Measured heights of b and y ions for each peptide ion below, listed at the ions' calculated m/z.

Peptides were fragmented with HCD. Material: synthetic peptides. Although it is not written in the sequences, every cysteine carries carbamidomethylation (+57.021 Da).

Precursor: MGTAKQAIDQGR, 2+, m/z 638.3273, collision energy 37
360.1990: 100 y3 | 787.4057: 98 y7 | 659.3471: 90 y6 | 915.5007: 42 y8 | 290.1169: 39 b3 | 588.3100: 30 y5 | 475.2259: 27 y4 | 189.0692: 19 b2 | 986.5378: 19 y9 | 175.1190: 14 y1
458.2540: 12 y8^2 | 617.3076: 12 b6 | 232.1404: 10 y2 | 1144.6069: 9 y11 | 572.8071: 8 y11^2 | 361.1540: 7 b4 | 493.7725: 6 y9^2 | 688.3447: 5 b7 | 544.2964: 4 y10^2 | 1087.5854: 4 y10
489.2490: 3 b5 | 801.4287: 1 b8

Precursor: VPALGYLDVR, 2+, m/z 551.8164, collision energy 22
502.2822: 100 y9^2 | 274.1874: 56 y2 | 829.4454: 30 b8 | 722.3832: 26 y6 | 906.5043: 16 y8 | 197.1284: 12 b2 | 381.2496: 12 b4 | 268.1656: 10 b3 | 835.4672: 10 y7 | 665.3617: 5 y5
1003.5571: 4 y9 | 438.2711: 3 b5 | 601.3344: 3 b6 | 175.1190: 2 y1 | 453.7558: 2 y8^2 | 714.4185: 2 b7 | 389.2143: 1 y3

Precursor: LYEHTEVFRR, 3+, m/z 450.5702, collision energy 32
618.8096: 100 y9^2 | 537.2780: 84 y8^2 | 472.7567: 53 y7^2 | 175.1190: 24 y1 | 404.2272: 15 y6^2 | 277.1547: 6 b2 | 807.4471: 6 y6 | 289.1821: 5 y4^2 | 577.3569: 4 y4 | 706.3995: 3 y5
478.2885: 2 y3 | 353.7034: 1 y5^2

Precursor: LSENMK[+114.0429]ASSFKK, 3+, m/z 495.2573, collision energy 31
685.8403: 100 y11^2 | 667.3774: 35 y6 | 577.8030: 25 y9^2 | 642.3243: 24 y10^2 | 596.3402: 21 y5 | 201.1234: 14 b2 | 147.1128: 12 y1 | 909.5153: 12 y7 | 520.7815: 10 y8^2 | 509.3082: 9 y4
275.2078: 7 y2 | 455.2613: 6 y7^2 | 1040.5558: 5 y8 | 422.2762: 4 y3 | 575.2494: 3 b5 | 1154.5986: 3 y9 | 444.2089: 2 b4 | 488.2318: 2 b8^2 | 298.6738: 1 y5^2

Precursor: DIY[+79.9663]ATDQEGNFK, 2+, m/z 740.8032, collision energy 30
1252.4882: 100 y10 | 472.1479: 76 b3 | 938.4214: 74 y8 | 1009.4585: 73 y9 | 722.3468: 55 y6 | 147.1128: 53 y1 | 837.3737: 48 y7 | 465.2456: 26 y4 | 229.1183: 25 b2 | 543.1851: 18 b4
594.2882: 17 y5

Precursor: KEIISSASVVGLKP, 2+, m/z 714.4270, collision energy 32
1184.6885: 100 b12 | 1071.6045: 95 b11 | 244.1656: 85 y2 | 944.5411: 80 y10 | 371.2289: 65 b3 | 915.5146: 55 b9 | 484.3130: 50 b4 | 1057.6252: 50 y11 | 1014.5830: 40 b10 | 1170.7092: 40 y12
258.1448: 35 b2 | 116.0706: 30 y1 | 414.2711: 25 y4 | 816.4462: 25 b8 | 1299.7518: 25 y13 | 513.3395: 20 y5 | 729.4141: 20 b7 | 857.5091: 20 y9 | 571.3450: 15 b5 | 408.7267: 10 b8^2
458.2609: 10 b9^2 | 536.3058: 10 b11^2 | 658.3770: 10 b6 | 699.4399: 10 y7 | 770.4771: 10 y8 | 656.8954: 5 b13^2

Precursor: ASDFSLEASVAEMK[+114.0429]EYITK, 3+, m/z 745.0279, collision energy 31
1226.6085: 100 y9 | 906.9561: 82 y15^2 | 274.1034: 78 b3 | 863.4400: 56 y14^2 | 1155.5714: 55 y8 | 806.8980: 53 y13^2 | 159.0764: 51 b2 | 248.1605: 48 y2 | 1026.5288: 44 y7 | 742.3767: 40 y12^2
980.4902: 38 y16^2 | 895.4883: 34 y6 | 653.3505: 32 y5 | 1412.7090: 32 y11 | 1038.0037: 28 y17^2 | 524.3079: 25 y4 | 1325.6770: 23 y10 | 147.1128: 21 y1 | 361.2445: 21 y3 | 1483.7461: 20 y12
613.8079: 19 y9^2 | 706.8582: 19 y11^2 | 513.7681: 14 y7^2 | 421.1718: 12 b4 | 508.2038: 11 b5 | 1081.5198: 10 y18^2 | 1612.7887: 10 y13 | 750.3304: 9 b7 | 821.3676: 6 b8 | 578.2894: 5 y8^2
621.2878: 5 b6 | 1078.5051: 5 b11 | 448.2478: 4 y6^2 | 908.3996: 3 b9

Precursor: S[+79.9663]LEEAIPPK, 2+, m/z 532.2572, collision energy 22
341.2183: 100 y3 | 654.3821: 15 y6 | 610.2120: 11 b5 | 783.4247: 10 y7 | 723.2961: 8 b6 | 147.1128: 6 y1 | 244.1656: 6 y2 | 454.3024: 6 y4 | 525.3395: 5 y5 | 392.2160: 4 y7^2
410.1323: 4 b3 | 281.0897: 2 b2 | 539.1749: 2 b4 | 896.5088: 2 y8